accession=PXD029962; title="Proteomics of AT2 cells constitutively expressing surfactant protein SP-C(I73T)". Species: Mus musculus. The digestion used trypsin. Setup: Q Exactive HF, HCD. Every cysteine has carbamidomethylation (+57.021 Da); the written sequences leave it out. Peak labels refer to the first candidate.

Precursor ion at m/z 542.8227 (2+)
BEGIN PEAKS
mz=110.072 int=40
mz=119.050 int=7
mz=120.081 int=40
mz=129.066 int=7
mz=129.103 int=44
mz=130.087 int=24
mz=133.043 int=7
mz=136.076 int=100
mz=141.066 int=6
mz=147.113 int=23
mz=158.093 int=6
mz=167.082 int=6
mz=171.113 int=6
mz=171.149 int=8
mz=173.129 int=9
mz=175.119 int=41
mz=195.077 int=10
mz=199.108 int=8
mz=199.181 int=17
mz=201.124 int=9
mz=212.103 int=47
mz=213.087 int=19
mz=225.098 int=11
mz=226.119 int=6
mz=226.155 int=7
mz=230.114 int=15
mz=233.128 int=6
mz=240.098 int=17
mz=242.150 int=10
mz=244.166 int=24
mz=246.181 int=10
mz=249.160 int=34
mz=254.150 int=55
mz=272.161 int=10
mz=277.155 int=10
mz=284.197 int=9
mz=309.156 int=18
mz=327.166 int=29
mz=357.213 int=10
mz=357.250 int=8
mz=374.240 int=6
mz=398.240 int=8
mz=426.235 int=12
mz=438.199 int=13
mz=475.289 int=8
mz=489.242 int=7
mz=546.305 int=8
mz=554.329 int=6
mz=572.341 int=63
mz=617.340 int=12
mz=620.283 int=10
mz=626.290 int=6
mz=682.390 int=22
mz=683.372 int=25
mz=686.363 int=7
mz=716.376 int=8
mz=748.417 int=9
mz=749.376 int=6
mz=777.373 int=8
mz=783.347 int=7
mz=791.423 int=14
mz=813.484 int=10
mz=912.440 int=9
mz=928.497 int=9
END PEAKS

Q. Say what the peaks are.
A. y1 at 147.113, y2 at 246.181, y3 at 374.240, y4 at 475.289, y5 at 572.341, y7 at 813.484, b3 at 272.161, y1-H2O at 129.103, y1-NH3 at 130.087, y3-NH3 at 357.213, y5-H2O at 554.329, y6-H2O at 682.390, y6-NH3 at 683.372, y7-H2O 2+ at 398.240, b2-H2O at 141.066, b3-H2O at 254.150, a3 at 244.166, internal QPT-H2O at 309.156, internal QPT at 327.166, internal PTQV at 426.235

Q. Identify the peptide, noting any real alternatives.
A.
1) ASLIQPTQVK (0.99)

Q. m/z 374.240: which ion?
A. Ion: y3. m/z: 374.240. Corresponds to the last 3 residues (QVK), charge 1+.

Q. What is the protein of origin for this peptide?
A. Intraflagellar transport protein 88 homolog (Ift88, Q61371), residues 646 to 655.

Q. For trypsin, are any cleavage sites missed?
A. No site was missed.